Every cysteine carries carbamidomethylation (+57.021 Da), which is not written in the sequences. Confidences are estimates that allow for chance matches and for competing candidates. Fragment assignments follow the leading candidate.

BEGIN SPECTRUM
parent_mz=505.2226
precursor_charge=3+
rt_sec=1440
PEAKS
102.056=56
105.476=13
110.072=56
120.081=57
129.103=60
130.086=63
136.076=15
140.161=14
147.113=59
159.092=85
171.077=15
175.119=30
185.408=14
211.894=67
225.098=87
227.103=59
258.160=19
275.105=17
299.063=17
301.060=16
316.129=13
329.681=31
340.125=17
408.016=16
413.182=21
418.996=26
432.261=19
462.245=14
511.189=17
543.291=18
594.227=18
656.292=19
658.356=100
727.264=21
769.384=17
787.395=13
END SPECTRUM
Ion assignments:
147.113: y(1)
432.261: y(3)
658.356: y(5)
329.681: y(5) 2+
787.395: y(6)
225.098: b(2)
340.125: b(3)
511.189: b(5)
727.264: b(7)
129.103: y(1)-H2O
130.086: y(1)-NH3
543.291: y(4)-H2O
769.384: y(6)-H2O
594.227: b(6)-H2O
227.103: internal-EP
316.129: internal-EW
413.182: internal-PEW
102.056: imm. E
110.072: imm. H
159.092: imm. W
Call: SHDGNTDEPEWVK (prob. 0.99)
Theoretical neutral mass: 1512.6481 Da
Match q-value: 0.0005
Protein: Calumenin (CALU, O43852)
Species: Homo sapiens
Specificity: one end was not made by the enzyme

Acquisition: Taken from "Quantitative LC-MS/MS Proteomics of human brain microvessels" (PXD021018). The sample was prepared from Homo sapiens. Conditions of this sample: material: brain microvessels; extract: tryptic peptides (FASP). For digestion, trypsin was used. Tandem mass spectra were obtained on Q Exactive HF by means of HCD fragmentation.